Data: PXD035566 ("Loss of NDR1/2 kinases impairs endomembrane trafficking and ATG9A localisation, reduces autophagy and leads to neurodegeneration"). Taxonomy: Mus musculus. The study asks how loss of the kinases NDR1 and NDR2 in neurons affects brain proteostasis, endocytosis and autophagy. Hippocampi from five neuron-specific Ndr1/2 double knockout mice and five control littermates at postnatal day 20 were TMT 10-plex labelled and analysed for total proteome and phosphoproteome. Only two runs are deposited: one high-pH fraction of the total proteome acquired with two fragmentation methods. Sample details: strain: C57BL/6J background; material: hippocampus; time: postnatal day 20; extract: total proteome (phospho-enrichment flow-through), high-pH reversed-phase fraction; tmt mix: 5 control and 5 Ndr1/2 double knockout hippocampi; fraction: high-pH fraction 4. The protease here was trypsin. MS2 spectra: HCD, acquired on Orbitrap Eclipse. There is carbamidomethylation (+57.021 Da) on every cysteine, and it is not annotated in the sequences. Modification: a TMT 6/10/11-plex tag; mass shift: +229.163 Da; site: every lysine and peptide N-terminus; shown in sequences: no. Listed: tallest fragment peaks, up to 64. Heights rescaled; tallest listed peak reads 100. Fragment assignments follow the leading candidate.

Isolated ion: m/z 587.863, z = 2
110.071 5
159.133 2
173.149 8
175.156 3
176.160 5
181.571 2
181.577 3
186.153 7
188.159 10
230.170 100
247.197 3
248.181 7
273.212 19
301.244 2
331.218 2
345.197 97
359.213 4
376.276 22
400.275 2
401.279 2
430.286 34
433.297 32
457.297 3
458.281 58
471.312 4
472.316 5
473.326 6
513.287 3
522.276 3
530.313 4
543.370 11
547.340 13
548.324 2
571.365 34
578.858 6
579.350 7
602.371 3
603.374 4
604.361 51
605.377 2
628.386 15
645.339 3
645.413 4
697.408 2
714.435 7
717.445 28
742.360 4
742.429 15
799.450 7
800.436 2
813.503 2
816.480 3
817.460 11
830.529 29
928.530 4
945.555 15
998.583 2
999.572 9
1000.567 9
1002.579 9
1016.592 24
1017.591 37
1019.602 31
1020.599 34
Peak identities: 230.170 -> tag ion | 345.197 -> b1+ | 376.276 -> y1+ | 430.286 -> a2+ | 433.297 -> y2+ | 458.281 -> b2+ | 530.313 -> y3-NH3+ | 543.370 -> a3+ | 547.340 -> y3+ | 571.365 -> b3+ | 578.858 -> prec-H2O++ | 579.350 -> prec-NH3++ | 604.361 -> y4+ | 628.386 -> b4+ | 714.435 -> a5+ | 717.445 -> y5+ | 742.429 -> b5+ | 799.450 -> b6+ | 813.503 -> y6-NH3+ | 830.529 -> y6+
Putative peptide: DLLGNGK, 99%
Modified residues: only the fixed ones; Matched intensity: 64%; Cleavages seen: 6 of 6; Species: Mus musculus